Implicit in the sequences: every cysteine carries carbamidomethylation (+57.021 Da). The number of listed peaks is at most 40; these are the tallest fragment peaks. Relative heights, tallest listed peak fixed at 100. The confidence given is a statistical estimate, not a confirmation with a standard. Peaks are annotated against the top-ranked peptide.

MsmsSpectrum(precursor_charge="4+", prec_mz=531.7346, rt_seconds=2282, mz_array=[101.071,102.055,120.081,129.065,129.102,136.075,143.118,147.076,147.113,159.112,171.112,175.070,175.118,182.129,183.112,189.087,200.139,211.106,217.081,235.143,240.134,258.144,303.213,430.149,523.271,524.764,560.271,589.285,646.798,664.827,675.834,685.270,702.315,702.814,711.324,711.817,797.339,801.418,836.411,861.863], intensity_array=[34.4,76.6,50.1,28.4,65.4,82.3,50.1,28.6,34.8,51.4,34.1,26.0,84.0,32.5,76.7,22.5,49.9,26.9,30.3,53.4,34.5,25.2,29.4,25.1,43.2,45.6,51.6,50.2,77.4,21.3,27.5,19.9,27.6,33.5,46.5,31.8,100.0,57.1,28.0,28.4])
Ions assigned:
ion	m/z
y1 +R	175.118
y2 +K	303.213
y8(2+)	524.764
y9(2+) +E	589.285
y10(2+) +D	646.798
y11(2+) +E	711.324
y13(2+) +GD	797.339
y14(2+) +E	861.863
y11-18(2+)	702.315
b2-17	211.106
a1	101.071
a2	200.139
E immonium	102.055
y11-18(2+) 13C	702.814
Candidate: QVSSEGDEDEAREEMEKR (probable)
Modifications: none | Elemental formula: C82H134N26O38S | Calculated monoisotopic mass: 2122.9073 Da | Error: +0.9 ppm | Matched intensity: 41% | Backbone bonds with an ion: 8 of 17 | Protein: Uncharacterized protein (AXG93_673s1060, A0A176WIR6) | Protein positions: 13-30 | Precursor neutral mass: 2122.909 Da | Order not shown by the fragments: Q1-S4, G6-D7, A11-E16

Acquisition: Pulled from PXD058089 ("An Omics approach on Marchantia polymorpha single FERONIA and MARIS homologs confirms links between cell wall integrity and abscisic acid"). Taxonomy: Marchantia polymorpha. Recorded for this sample: run type: fraction series; material: thallus with rhizoids; pooled conditions: Tak-1, Tak-2, Mpfer-1, Mpmri-1; extract: strong cation exchange fractionation; fraction: SCX fraction 6. Protein cleavage by trypsin. Fragmentation by HCD; spectra measured on Q Exactive Plus.